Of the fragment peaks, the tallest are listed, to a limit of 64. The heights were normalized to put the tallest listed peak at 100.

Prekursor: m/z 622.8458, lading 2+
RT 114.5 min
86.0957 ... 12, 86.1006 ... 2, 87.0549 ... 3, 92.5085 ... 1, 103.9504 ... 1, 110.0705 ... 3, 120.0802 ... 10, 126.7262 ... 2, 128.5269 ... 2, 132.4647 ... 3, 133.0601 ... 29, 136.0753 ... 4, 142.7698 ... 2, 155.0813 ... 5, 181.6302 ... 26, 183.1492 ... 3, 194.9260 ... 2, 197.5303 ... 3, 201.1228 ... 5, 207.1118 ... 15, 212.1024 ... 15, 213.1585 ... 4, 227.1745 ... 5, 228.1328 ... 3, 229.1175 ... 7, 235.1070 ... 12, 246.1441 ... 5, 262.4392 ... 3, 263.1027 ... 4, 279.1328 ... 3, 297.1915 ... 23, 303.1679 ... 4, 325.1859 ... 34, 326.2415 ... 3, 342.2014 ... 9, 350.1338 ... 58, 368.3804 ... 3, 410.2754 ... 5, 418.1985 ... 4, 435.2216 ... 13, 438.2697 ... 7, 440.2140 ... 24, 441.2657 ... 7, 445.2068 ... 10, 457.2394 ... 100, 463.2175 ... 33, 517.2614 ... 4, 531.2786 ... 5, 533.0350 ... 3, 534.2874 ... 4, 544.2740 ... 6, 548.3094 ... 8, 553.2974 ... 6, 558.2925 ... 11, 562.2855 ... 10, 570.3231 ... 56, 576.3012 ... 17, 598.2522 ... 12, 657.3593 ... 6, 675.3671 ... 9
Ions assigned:
  133.06 y1 +N
  246.14 y2 +L
  303.17 y3 +G
  457.24 y5 +PG
  570.32 y6 +L
  235.11 b2 +SF
  350.13 b3 +D
  463.22 b4 +L
  576.30 b5 +I
  675.37 b6 +V
  228.13 y2-H2O
  229.12 y2-NH3
  440.21 y5-NH3
  553.30 y6-NH3
  445.21 b4-H2O
  558.29 b5-H2O
  657.36 b6-H2O
  207.11 a2
  435.22 a4
  548.31 a5
  155.08 PG internal
  212.10 PGG internal
  213.16 IV internal
  227.17 LI internal
  263.10 FD internal
  325.19 LPGG internal
  326.24 LIV internal
  342.20 DLI internal
  86.10 immonium L/I
  87.05 immonium N
  120.08 immonium F
Plausible peptides:
1. SFDLIVLPGGLN [secure, 99%]
Formula: C58H93N13O17
Calculated mass: 1243.6812 Da
Precursor mass error: -3.4 ppm
Matched intensity: 77%
Cleavages seen: 9 of 11
Measured neutral mass: 1243.677 Da
Specificity: one end was not made by the enzyme
Stretches of unproven order: S1-F2, P8-G9

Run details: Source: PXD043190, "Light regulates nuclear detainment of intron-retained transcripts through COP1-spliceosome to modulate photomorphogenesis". Source species: Arabidopsis thaliana. Sample conditions: genotype: DCS2 overexpression (YFP tag); treatment: immunoprecipitation bait DCS2 (YFP tag). The peptides come from proteins digested with trypsin. Which instrument and fragmentation? Orbitrap Fusion and HCD.